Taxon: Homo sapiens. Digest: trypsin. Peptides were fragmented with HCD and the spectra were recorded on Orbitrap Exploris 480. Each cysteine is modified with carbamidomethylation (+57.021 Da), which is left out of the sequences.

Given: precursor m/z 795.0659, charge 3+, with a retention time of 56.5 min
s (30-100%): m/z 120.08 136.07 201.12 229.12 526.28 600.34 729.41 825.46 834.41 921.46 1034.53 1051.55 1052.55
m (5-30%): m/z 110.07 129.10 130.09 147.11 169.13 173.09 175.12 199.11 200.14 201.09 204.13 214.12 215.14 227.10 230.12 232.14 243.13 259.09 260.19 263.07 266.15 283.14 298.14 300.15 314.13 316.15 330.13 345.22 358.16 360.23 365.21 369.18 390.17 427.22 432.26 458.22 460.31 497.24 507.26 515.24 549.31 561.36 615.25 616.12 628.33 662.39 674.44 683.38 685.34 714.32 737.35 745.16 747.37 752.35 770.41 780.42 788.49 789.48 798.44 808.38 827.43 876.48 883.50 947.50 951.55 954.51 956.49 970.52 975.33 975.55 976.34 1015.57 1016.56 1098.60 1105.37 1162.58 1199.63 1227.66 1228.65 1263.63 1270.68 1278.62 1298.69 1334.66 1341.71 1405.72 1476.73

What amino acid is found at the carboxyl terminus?
Lysine, written K.

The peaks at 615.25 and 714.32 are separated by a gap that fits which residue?
The step is 99.07; valine (V) has residue mass 99.07 and matches it.

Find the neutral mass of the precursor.
Computed: 2382.176 Da. Method: (m/z − 1.00728) × 3.

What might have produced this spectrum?
DLAEEGVLEEAEFYNITSLIK [0.99]

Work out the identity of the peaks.
120.08 imm. F
129.10 y1-H2O
130.09 y1-NH3
136.07 imm. Y
147.11 y1
201.12 a2
229.12 b2
260.19 y2
300.15 b3
330.13 int. AEE
460.31 y4
561.36 y5
615.25 b6
674.44 y6
714.32 b7
788.49 y7
951.55 y8
1098.60 y9
1227.66 y10
1298.69 y11

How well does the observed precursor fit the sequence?
The computed m/z is 795.0687; the error is therefore -3.5 ppm.